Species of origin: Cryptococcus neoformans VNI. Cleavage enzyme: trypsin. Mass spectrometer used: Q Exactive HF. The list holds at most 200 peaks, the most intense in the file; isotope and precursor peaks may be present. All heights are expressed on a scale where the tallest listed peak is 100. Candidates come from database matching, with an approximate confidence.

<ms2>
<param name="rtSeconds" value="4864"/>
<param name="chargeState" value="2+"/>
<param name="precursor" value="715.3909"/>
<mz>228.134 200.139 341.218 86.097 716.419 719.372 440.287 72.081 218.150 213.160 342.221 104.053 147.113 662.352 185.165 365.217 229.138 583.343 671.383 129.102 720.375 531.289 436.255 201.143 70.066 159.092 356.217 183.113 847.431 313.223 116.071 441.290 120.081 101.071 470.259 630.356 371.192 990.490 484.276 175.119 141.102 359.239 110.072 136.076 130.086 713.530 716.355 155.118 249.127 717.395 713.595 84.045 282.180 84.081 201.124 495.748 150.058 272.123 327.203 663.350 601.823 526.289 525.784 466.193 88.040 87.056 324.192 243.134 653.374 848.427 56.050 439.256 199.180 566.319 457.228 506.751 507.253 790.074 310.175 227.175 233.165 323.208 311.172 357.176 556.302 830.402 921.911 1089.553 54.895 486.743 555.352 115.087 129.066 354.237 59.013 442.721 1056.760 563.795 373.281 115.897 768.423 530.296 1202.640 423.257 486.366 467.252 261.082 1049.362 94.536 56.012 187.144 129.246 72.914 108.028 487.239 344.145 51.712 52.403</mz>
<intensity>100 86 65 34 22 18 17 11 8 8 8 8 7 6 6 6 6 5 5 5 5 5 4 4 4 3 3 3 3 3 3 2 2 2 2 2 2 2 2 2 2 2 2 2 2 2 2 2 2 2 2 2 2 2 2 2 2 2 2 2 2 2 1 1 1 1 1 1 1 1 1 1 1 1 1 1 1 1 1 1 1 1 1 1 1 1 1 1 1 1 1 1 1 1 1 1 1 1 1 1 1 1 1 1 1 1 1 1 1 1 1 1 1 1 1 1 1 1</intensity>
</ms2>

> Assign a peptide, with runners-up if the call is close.
NIIVE(me)QGPEAFAK, probability 90%

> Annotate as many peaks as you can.
147.113 [y1], 218.150 [y2], 365.217 [y3], 436.255 [y4], 662.352 [y6], 719.372 [y7], 847.431 [y8], 990.490 [y9], 495.748 [y9++], 1089.553 [y10], 1202.640 [y11], 601.823 [y11++], 228.134 [b2], 341.218 [b3], 440.287 [b4], 583.343 [b5], 768.423 [b7], 129.102 [y1-H2O], 130.086 [y1-NH3], 201.124 [y2-NH3], 830.402 [y8-NH3], 486.743 [y9-H2O++], 323.208 [b3-H2O], 324.192 [b3-NH3], 423.257 [b4-NH3], 566.319 [b5-NH3], 87.056 [a1], 200.139 [a2], 313.223 [a3], 555.352 [a5], 185.165 [internal-IV-CO], 199.180 [internal-II-CO], 213.160 [internal-IV], 227.175 [internal-II], 243.134 [internal-VE(me)], 272.123 [internal-E(me)Q], 356.217 [internal-IVE(me)], 371.192 [internal-VE(me)Q], 484.276 [internal-IVE(me)Q], 70.066 [immonium P], 72.081 [immonium V], 84.045 [immonium E-H2O], 84.081 [immonium K-NH3], 86.097 [immonium L/I], 101.071 [immonium Q], 120.081 [immonium F], 201.143 [a2 iso1], 229.138 [b2 iso1], 342.221 [b3 iso1], 441.290 [b4 iso1], 663.350 [y6 iso1], 720.375 [y7 iso1], 848.427 [y8 iso1]

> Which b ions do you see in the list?
b2, b3, b4, b5 and b7.

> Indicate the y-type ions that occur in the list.
y1, y2, y3, y4, y6, y7, y8, y9, y10 and y11.

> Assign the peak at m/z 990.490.
The ion y9 gives the peak at m/z 990.490; it corresponds to the last 9 residues (EQGPEAFAK), charge 1+.